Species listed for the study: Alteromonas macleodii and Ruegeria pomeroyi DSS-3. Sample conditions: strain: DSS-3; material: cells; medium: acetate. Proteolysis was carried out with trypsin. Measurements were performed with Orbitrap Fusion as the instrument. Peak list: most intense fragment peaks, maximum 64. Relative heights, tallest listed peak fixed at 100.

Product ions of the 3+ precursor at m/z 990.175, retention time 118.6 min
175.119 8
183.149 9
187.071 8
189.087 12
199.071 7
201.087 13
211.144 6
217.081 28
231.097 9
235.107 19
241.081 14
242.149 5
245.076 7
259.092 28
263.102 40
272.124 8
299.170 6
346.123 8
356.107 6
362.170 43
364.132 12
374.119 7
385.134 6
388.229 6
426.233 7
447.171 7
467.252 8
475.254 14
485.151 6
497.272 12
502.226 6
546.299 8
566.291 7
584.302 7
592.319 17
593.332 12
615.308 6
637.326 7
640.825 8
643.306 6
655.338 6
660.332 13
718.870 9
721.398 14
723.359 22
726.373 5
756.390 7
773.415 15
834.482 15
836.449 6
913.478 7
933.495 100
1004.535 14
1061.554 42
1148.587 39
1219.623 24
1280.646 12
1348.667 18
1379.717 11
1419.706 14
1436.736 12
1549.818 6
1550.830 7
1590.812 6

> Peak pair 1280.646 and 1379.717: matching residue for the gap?
The difference is 99.071, which corresponds to valine (V), residue mass 99.068.

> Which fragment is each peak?
ion	m/z
y1	175.119
y3	388.229
y5	592.319
y6	723.359
y7	836.449
y8	933.495
y8++	467.252
y9	1004.535
y10	1061.554
y11	1148.587
y12	1219.623
y13	1348.667
y14	1419.706
b8	721.398
b9	834.482
b13	1280.646
b13++	640.825
b14	1379.717
b15	1436.736
b15++	718.870
b16	1549.818
internal PI-CO	183.149
internal TD-CO	189.087
internal TD-H2O	199.071
internal AE	201.087
internal PI	211.144
internal TD	217.081
internal TE	231.097
internal GAI	242.149
internal DVG	272.124
internal ETD	346.123
internal TETD	447.171
b16 isotope	1550.830

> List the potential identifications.
VLHSGVGAITETDVGLAEASGAPIMGFNVR (confident, 99%)
Probably co-isolated: DFVIANISAPSGLAASAAEEEDEEGESEE [z=3] - b2 263.102, b3 362.170, y3 364.132, b4 475.254, b6 660.332, b7 773.415